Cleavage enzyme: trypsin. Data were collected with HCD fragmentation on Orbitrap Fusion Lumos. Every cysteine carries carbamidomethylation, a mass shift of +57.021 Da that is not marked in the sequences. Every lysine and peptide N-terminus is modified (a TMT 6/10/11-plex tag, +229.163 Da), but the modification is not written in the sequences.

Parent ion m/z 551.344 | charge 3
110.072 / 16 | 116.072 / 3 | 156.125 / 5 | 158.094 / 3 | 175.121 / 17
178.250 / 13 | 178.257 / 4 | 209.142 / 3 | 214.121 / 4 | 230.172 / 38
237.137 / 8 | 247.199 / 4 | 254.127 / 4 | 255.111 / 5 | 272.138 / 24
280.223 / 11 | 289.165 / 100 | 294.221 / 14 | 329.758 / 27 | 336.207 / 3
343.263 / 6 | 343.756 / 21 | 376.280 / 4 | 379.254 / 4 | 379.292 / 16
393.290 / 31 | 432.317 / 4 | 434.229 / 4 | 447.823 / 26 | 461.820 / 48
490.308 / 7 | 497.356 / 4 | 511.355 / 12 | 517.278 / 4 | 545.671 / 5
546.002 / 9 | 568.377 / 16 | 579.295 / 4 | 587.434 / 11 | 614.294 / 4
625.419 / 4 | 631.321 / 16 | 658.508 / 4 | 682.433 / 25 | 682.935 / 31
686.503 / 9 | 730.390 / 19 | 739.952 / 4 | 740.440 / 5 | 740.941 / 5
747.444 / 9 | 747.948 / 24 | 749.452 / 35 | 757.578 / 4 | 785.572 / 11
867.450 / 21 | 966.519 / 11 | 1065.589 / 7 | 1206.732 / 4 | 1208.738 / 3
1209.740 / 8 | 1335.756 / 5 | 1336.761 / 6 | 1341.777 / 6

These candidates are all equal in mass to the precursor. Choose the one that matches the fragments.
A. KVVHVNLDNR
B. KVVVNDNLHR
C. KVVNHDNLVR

A, namely KVVHVNLDNR. Number of matched b and y ions: 19 for A, 11 for B and 11 for C.

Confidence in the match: 99%
Peak assignments: 175.121: y1, 289.165: y2, 517.278: y4, 631.321: y5, 730.390: y6, 867.450: y7, 434.229: y7^2, 966.519: y8, 1065.589: y9, 587.434: b1, 294.221: b1^2, 686.503: b2, 343.756: b2^2, 785.572: b3, 393.290: b3^2, 461.820: b4^2, 511.355: b5^2, 568.377: b6^2, 682.433: b8^2, 158.094: y1-NH3, 272.138: y2-NH3, 614.294: y5-NH3, 658.508: a2, 757.578: a3, 545.671: p-NH3^3, 209.142: int VH-CO, 214.121: int VN, 237.137: int VH, 336.207: int VVH, 110.072: imm(H), 230.172: whole tag, 546.002: p-NH3^3 13C, 682.935: b8^2 13C